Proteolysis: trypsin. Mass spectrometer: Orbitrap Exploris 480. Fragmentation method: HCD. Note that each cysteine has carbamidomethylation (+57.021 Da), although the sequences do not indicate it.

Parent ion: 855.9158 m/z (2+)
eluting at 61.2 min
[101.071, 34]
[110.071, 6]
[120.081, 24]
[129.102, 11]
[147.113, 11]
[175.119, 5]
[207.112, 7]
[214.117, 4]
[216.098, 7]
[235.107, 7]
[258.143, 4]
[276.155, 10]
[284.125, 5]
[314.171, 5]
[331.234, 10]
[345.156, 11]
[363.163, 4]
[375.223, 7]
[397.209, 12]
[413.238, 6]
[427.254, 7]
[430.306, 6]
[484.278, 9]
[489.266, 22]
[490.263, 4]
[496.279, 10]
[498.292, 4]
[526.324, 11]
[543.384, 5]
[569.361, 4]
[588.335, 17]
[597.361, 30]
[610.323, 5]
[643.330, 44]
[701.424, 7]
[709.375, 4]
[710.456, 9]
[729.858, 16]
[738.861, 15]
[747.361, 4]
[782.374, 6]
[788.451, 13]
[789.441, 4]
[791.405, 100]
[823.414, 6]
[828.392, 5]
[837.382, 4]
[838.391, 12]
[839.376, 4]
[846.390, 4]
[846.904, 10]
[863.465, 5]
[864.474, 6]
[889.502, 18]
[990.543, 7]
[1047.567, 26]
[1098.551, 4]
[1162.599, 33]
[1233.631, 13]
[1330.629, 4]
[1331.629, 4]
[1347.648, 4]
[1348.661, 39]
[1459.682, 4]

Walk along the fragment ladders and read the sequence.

The precursor ion at m/z 855.9158 carries charge 2+, so its neutral mass is 1709.817 Da.

y ladder as read from the C-terminus, with water plus a proton (19.018) as the base:
y1 147.113: +128.095 = K
y2 276.155: +129.042 = E
y3 375.223: +99.068 = V
y4 489.266: +114.043 = N
y5 588.335: +99.069 = V
y6 701.424: +113.089 = L/I
y7 788.451: +87.027 = S
y8 889.502: +101.051 = T
y9 990.543: +101.041 = T
y10 1047.567: +57.024 = G
y11 1162.599: +115.032 = D
y12 1233.631: +71.032 = A
y13 1348.661: +115.030 = maybe D
How far from the last y ion to MH+? 362.16 = residues left unassigned

b ions: N-terminus first, starting mass one proton (1.007):
b2 235.107: +234.100 = a gap (could be A + Y, or F + S, or H + P, in either order)
b3 363.163: +128.056 = Q

The steps fix (234.100 Da)Q(115.030 Da)ADGTTSLVNVEK, where a mass stands for residues that they leave open. Any L could be I.

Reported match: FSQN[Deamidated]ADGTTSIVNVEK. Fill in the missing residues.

234.100 Da is FS, whose residues add up to 234.100.
115.030 Da is N[Deamidated], whose residues add up to 115.027.
Peptide mass: 1709.811 Da (calculated).

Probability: 99%
Marked peaks: imm Q at 101.071; imm F at 120.081; y1-H2O at 129.102; y1 at 147.113; a2 at 207.112; internal VN at 214.117; internal SQ at 216.098; b2 at 235.107; y2-H2O at 258.143; y2 at 276.155; b3-H2O at 345.156; b3 at 363.163; y3 at 375.223; y4 at 489.266; y5 at 588.335; y6 at 701.424; y14-H2O++ at 729.858; y14++ at 738.861; y15++ at 782.374; y7 at 788.451; parent-H2O++ at 846.904; y8 at 889.502; y9 at 990.543; y10 at 1047.567; y11 at 1162.599; y12 at 1233.631; y13-NH3 at 1331.629; y13 at 1348.661; y14-NH3 at 1459.682